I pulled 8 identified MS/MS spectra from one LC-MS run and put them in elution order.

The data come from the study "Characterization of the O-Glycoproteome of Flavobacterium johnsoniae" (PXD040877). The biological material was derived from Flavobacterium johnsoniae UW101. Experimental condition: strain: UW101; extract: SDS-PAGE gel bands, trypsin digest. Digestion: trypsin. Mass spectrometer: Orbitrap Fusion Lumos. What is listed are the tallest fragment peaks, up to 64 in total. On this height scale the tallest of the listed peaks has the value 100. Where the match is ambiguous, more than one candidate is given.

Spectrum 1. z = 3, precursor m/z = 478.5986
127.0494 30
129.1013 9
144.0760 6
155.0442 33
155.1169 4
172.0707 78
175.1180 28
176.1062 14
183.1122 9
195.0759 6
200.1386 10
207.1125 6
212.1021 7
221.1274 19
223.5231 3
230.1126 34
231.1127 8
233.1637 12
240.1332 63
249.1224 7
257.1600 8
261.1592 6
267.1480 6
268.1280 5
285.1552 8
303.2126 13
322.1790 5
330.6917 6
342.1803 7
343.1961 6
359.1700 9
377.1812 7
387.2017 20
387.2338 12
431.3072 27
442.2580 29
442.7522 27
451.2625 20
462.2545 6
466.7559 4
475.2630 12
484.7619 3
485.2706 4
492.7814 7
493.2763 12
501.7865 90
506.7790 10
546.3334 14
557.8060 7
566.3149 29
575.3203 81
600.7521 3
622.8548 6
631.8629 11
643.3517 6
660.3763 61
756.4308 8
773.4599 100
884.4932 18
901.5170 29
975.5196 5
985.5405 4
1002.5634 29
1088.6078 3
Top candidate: GNIFTQLNDKKR (99%)
Assignments:
| m/z | ion |
|---|---|
| 144.0760 | a2 |
| 155.0442 | b2-NH3 |
| 172.0707 | b2 |
| 175.1180 | y1 |
| 212.1021 | internal-TQ-H2O |
| 221.1274 | internal-FT-CO |
| 230.1126 | internal-TQ |
| 231.1127 | internal-FT-H2O |
| 233.1637 | internal-IF-CO |
| 249.1224 | internal-FT |
| 257.1600 | a3 |
| 261.1592 | internal-IF |
| 268.1280 | b3-NH3 |
| 285.1552 | b3 |
| 303.2126 | y2 |
| 322.1790 | y5-NH3++ |
| 330.6917 | y5++ |
| 343.1961 | internal-TQL |
| 359.1700 | internal-FTQ-H2O |
| 377.1812 | internal-FTQ |
| 387.2338 | y6++ |
| 431.3072 | y3 |
| 442.2580 | y7-H2O++ |
| 442.7522 | y7-NH3++ |
| 451.2625 | y7++ |
| 492.7814 | y8-H2O++ |
| 493.2763 | y8-NH3++ |
| 501.7865 | y8++ |
| 546.3334 | y4 |
| 566.3149 | y9-H2O++ |
| 575.3203 | y9++ |
| 622.8548 | y10-H2O++ |
| 631.8629 | y10++ |
| 643.3517 | y5-NH3 |
| 660.3763 | y5 |
| 756.4308 | y6-NH3 |
| 773.4599 | y6 |
| 884.4932 | y7-NH3 |
| 901.5170 | y7 |
| 985.5405 | y8-NH3 |
| 1002.5634 | y8 |

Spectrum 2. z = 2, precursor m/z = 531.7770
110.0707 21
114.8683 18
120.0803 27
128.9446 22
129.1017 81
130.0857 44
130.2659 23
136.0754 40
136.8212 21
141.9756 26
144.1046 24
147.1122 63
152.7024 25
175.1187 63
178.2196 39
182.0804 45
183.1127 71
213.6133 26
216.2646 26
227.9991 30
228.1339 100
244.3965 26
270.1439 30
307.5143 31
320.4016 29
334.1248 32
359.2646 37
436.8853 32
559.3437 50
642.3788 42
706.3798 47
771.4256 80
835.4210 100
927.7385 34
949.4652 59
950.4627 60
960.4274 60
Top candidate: LNEM[Oxidation]AELVK (99%)
Assignments:
| m/z | ion |
|---|---|
| 129.1017 | y1-H2O |
| 130.0857 | y1-NH3 |
| 147.1122 | y1 |
| 228.1339 | b2 |
| 359.2646 | y3 |
| 559.3437 | y5 |
| 642.3788 | y6-CH4SO |
| 706.3798 | y6 |
| 771.4256 | y7-CH4SO |
| 835.4210 | y7 |
| 949.4652 | y8 |
| 950.4627 | y8 isotope |

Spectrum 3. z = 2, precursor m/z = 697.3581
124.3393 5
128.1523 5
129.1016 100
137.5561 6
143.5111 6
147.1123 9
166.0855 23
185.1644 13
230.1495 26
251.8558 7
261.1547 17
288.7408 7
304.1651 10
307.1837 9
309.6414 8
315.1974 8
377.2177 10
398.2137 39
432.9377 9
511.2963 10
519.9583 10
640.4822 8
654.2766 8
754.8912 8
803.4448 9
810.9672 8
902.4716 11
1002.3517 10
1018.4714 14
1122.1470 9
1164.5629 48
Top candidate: TKFDDYLIHNK (99%)
Assignments:
| m/z | ion |
|---|---|
| 129.1016 | y1-H2O |
| 147.1123 | y1 |
| 230.1495 | b2 |
| 261.1547 | y2 |
| 377.2177 | b3 |
| 398.2137 | y3 |
| 511.2963 | y4 |
| 902.4716 | y7 |
| 1164.5629 | y9 |

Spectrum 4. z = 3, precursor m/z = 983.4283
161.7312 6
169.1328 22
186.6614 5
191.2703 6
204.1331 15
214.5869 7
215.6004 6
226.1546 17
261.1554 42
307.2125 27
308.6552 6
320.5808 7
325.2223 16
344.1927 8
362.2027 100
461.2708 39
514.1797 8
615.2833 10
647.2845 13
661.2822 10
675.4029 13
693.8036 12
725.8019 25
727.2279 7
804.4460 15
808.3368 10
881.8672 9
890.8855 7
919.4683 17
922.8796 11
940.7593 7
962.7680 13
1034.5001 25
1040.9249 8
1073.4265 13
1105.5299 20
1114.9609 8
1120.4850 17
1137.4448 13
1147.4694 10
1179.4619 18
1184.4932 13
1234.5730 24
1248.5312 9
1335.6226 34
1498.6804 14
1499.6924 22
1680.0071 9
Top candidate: KPVSFM[Oxidation]M[Oxidation]SEDHEYTEADDETIVTGGK (99%)
Assignments:
| m/z | ion |
|---|---|
| 204.1331 | y2 |
| 226.1546 | b2 |
| 261.1554 | y3 |
| 307.2125 | b3-H2O |
| 325.2223 | b3 |
| 344.1927 | y4-H2O |
| 362.2027 | y4 |
| 461.2708 | y5 |
| 661.2822 | b11++ |
| 675.4029 | y7 |
| 725.8019 | b12++ |
| 804.4460 | y8 |
| 919.4683 | y9 |
| 1034.5001 | y10 |
| 1105.5299 | y11 |
| 1137.4448 | b19++ |
| 1179.4619 | b20-NH3++ |
| 1184.4932 | b10 |
| 1234.5730 | y12 |
| 1335.6226 | y13 |
| 1498.6804 | y14 |
| 1499.6924 | y14 isotope |

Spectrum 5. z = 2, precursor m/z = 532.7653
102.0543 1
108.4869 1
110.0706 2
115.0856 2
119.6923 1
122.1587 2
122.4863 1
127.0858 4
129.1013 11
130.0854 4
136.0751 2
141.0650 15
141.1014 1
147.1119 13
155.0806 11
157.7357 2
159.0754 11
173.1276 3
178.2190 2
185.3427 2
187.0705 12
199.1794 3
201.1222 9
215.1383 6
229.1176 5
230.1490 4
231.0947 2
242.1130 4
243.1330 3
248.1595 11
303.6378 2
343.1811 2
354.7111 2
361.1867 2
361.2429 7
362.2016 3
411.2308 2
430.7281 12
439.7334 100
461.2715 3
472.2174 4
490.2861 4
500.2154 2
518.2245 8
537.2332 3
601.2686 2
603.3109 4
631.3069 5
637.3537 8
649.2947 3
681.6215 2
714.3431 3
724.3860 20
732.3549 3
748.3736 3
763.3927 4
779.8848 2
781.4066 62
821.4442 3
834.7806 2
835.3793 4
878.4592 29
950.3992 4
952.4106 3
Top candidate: ADPGSFELTK (99%)
Assignments:
| m/z | ion |
|---|---|
| 102.0543 | E immonium |
| 127.0858 | internal-PG-CO |
| 129.1013 | y1-H2O |
| 130.0854 | y1-NH3 |
| 147.1119 | y1 |
| 155.0806 | internal-PG |
| 159.0754 | a2 |
| 187.0705 | b2 |
| 215.1383 | internal-LT |
| 230.1490 | y2-H2O |
| 242.1130 | internal-PGS |
| 243.1330 | internal-EL |
| 248.1595 | y2 |
| 361.2429 | y3 |
| 430.7281 | y8-H2O++ |
| 439.7334 | y8++ |
| 490.2861 | y4 |
| 518.2245 | internal-PGSFE |
| 631.3069 | internal-PGSFEL |
| 637.3537 | y5 |
| 724.3860 | y6 |
| 763.3927 | y7-H2O |
| 781.4066 | y7 |
| 878.4592 | y8 |

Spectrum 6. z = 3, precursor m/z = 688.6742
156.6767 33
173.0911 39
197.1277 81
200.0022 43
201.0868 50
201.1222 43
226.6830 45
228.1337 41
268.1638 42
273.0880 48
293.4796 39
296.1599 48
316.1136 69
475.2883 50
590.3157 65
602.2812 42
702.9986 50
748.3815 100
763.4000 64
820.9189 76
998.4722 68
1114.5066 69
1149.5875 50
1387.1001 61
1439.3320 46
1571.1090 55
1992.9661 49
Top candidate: [Gln->pyro-Glu]-QIAEDLGKLDSYSADEKAK (90%)
Assignments:
| m/z | ion |
|---|---|
| 197.1277 | a2 |
| 201.1222 | y2-NH3 |
| 268.1638 | a3 |
| 296.1599 | b3 |
| 316.1136 | internal-AED |
| 475.2883 | y4 |
| 590.3157 | y5 |
| 748.3815 | y7 |
| 998.4722 | y9 |

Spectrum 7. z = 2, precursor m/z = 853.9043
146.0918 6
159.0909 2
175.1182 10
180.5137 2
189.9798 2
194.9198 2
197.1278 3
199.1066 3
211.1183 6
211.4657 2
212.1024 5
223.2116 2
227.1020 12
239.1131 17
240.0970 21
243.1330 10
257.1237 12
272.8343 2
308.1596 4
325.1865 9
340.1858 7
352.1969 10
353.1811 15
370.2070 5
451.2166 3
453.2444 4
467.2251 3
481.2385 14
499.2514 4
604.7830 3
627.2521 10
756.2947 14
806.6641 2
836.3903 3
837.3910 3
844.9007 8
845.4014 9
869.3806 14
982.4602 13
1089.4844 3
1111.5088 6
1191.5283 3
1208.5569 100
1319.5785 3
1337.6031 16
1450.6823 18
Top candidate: QQLEPEIIEC[Carbamidomethyl]YER (99%)
Assignments:
| m/z | ion |
|---|---|
| 175.1182 | y1 |
| 199.1066 | internal-EP-CO |
| 227.1020 | internal-EP |
| 239.1131 | b2-H2O |
| 240.0970 | b2-NH3 |
| 243.1330 | internal-LE |
| 257.1237 | b2 |
| 340.1858 | internal-LEP |
| 352.1969 | b3-H2O |
| 353.1811 | b3-NH3 |
| 370.2070 | b3 |
| 467.2251 | y3 |
| 481.2385 | b4-H2O |
| 499.2514 | b4 |
| 604.7830 | y9++ |
| 627.2521 | y4 |
| 756.2947 | y5 |
| 844.9007 | parent-H2O++ |
| 845.4014 | parent-H2O++ isotope |
| 869.3806 | y6 |
| 982.4602 | y7 |
| 1111.5088 | y8 |
| 1191.5283 | y9-NH3 |
| 1208.5569 | y9 |
| 1319.5785 | y10-H2O |
| 1337.6031 | y10 |
| 1450.6823 | y11 |

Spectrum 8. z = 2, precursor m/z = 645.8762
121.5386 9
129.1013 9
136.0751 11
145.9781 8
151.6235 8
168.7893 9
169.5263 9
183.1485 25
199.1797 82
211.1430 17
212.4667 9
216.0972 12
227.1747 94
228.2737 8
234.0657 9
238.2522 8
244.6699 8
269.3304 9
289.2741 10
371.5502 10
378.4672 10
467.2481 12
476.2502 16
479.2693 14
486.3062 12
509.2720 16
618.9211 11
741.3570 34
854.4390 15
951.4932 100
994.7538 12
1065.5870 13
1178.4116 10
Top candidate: LLLPLTMASFGK (90%)
Assignments:
| m/z | ion |
|---|---|
| 129.1013 | y1-H2O |
| 183.1485 | internal-LP-CO |
| 199.1797 | a2 |
| 211.1430 | internal-LP |
| 227.1747 | b2 |
| 467.2481 | y9-H2O++ |
| 476.2502 | y9++ |
| 509.2720 | y5 |
| 741.3570 | y7 |
| 854.4390 | y8 |
| 951.4932 | y9 |